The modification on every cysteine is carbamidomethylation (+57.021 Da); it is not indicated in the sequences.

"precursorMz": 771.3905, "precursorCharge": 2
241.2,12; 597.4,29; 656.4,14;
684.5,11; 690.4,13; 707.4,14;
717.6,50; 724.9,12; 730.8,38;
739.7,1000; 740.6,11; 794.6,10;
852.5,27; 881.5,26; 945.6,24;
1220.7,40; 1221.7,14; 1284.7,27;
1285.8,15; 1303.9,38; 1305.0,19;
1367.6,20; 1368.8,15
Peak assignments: 241.2 b2-17; 597.4 b5; 684.5 b6; 690.4 y6; 852.5 b8; 945.6 y9; 1284.7 y12; 1285.8 y12 isotope; 1367.6 b13; 1368.8 b13 isotope
Best candidate: TRPIESPAPGVM(ox)DR
Confidence in the match: good
Alternative assignments: nothing close
Mods: oxidation on M12; Molecular formula: C64H108N20O22S; Calculated monoisotopic mass: 1540.7668 Da; Mass error: -0.2 ppm; Backbone bonds with an ion: 5 of 13; Taxon: Bacillus subtilis

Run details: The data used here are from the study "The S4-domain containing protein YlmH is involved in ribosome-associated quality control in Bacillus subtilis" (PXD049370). Material from Bacillus subtilis subsp. subtilis str. 168 was analysed. The study looks for new ribosome rescue factors in Bacillus subtilis and identifies YlmH as a ribosome-associated quality control factor. Proteomics of anti-FLAG pull-downs (YlmH-FLAG, other tagged proteins and an untagged control) confirmed that YlmH co-purifies with 50S ribosomal subunit proteins. Recorded for this sample: strain: 168; material: cells; medium: LB; extract: anti-FLAG affinity pull-down, in-gel tryptic digest. Proteins were subjected to digestion with trypsin. Spectra from Q Exactive Plus. Fragment masses are of low resolution, good to about 0.5 m/z.